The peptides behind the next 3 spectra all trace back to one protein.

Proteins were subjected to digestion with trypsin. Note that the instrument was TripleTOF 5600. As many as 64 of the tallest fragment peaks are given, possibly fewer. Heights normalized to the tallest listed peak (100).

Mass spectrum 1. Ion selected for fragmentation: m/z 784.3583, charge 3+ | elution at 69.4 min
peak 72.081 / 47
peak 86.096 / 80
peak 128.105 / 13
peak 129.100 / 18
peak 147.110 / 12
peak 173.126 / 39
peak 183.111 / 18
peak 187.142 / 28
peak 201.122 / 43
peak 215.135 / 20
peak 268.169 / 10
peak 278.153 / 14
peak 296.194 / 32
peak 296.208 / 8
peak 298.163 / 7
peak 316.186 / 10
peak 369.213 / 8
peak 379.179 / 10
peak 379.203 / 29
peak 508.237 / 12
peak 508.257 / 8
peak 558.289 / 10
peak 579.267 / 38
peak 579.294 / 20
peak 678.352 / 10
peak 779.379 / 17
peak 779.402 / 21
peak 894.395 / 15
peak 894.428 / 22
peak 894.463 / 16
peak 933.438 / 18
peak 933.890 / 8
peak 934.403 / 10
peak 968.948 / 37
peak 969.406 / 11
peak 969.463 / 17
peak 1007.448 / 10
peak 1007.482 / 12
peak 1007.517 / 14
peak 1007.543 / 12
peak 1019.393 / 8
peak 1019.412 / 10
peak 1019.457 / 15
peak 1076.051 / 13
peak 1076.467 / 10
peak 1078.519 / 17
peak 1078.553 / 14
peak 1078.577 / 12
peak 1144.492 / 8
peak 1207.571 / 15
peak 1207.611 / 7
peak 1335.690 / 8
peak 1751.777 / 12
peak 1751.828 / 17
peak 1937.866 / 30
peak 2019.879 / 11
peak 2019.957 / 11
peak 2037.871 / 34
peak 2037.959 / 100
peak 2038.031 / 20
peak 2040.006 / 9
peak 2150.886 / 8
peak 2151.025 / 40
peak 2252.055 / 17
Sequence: VTITANGDDEKEALDTVAETMK
Reliability: almost certain, 99%
Peak assignments: imm V 72.081 | imm L/I 86.096 | y1-H2O 129.100 | y1 147.110 | a2 173.126 | b2-H2O 183.111 | b2 201.122 | y2 278.153 | b3-H2O 296.194 | int. TIT 316.186 | y3 379.203 | y4 508.237 | y5 579.294 | y6 678.352 | y7 779.402 | y8 894.428 | y17++ 933.438 | y18++ 968.948 | y18++ M+1 969.463 | y9 1007.517 | y19++ 1019.457 | y20++ 1076.051 | y10 1078.553 | y11 1207.571 | y12 1335.690 | y16 1751.777 | y19-H2O 2019.879 | y19 2037.959 | y20 2151.025 | y21 2252.055

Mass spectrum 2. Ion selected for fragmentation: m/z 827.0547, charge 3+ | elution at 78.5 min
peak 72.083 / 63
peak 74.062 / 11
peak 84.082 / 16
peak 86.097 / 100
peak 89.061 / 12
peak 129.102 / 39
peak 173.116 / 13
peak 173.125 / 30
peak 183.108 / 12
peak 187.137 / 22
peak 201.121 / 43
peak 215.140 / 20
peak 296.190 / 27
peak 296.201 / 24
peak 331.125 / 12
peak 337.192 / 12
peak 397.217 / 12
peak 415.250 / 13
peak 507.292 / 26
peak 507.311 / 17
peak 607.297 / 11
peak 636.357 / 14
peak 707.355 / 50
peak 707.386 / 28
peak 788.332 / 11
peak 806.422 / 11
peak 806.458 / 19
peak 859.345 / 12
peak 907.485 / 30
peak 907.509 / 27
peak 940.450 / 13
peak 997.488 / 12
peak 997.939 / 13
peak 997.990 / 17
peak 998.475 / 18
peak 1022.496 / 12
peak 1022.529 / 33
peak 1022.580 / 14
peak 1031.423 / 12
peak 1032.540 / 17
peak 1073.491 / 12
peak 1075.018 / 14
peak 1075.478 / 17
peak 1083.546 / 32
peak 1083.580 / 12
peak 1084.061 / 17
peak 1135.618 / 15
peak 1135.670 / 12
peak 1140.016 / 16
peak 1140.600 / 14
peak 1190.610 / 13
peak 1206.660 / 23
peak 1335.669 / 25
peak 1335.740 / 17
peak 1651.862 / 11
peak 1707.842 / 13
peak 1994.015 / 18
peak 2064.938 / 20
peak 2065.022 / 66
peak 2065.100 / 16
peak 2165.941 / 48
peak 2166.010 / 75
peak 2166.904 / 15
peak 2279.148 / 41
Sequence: VTITANGDDEKEALDTVAETMKK
Reliability: almost certain, 99%
Peak assignments: imm V 72.083 | y1++ 74.062 | imm K-NH3 84.082 | imm L/I 86.097 | y1-H2O 129.102 | a2 173.125 | b2-H2O 183.108 | b2 201.121 | int. TI 215.140 | b3-H2O 296.201 | b4 415.250 | y4 507.292 | y5 636.357 | y6 707.386 | y7 806.458 | y8 907.485 | y17++ 940.450 | y18++ 997.488 | y18++ M+1 997.990 | b10-H2O 998.475 | y9 1022.529 | y20-NH3++ 1075.018 | y20++ 1083.546 | y20++ M+1 1084.061 | y10 1135.618 | y21++ 1140.016 | y22++ 1190.610 | y11 1206.660 | y12 1335.669 | y15 1707.842 | y18 1994.015 | y19 2064.938 | y20 2166.010 | y21 2279.148

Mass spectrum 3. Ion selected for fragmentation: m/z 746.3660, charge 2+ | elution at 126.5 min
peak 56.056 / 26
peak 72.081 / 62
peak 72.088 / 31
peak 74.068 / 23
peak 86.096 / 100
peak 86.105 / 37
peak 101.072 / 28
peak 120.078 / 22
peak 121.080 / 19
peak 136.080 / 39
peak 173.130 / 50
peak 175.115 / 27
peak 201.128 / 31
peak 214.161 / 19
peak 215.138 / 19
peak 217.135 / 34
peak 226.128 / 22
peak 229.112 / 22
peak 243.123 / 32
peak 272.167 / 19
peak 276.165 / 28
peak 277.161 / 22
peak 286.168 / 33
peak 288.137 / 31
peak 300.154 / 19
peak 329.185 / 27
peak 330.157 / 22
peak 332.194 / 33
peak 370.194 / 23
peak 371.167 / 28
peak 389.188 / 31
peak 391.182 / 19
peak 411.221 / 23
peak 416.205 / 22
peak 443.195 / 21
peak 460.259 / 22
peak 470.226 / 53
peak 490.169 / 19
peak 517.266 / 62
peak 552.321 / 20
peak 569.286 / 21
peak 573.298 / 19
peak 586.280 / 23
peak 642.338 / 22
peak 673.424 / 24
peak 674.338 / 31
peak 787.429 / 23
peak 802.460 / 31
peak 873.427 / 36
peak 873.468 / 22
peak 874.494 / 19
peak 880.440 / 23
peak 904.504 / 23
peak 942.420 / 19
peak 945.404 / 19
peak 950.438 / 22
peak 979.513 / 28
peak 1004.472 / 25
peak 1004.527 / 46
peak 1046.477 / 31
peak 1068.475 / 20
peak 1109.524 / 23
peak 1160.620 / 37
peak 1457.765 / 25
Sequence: SIMGVMSLGVGQNAK
Reliability: almost certain, 99%
Peak assignments: imm V 72.081 | imm L/I 86.096 | imm Q 101.072 | a2 173.130 | b2 201.128 | int. MGV 288.137 | y3 332.194 | b4-H2O 371.167 | b4 389.188 | y4 460.259 | b5-H2O 470.226 | y5 517.266 | y11++ 552.321 | y9 873.468 | y10 1004.527 | b12 1160.620

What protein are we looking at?
Phosphocarrier protein HPr (Lreu_1325, A5VL58, Limosilactobacillus reuteri).

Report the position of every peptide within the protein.
SIMGVMSLGVGQNAK (46-60), VTITANGDDEKEALDTVAETMK (61-82), VTITANGDDEKEALDTVAETMKK (61-83).

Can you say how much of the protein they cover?
They cover 38 of 88 residues (43%).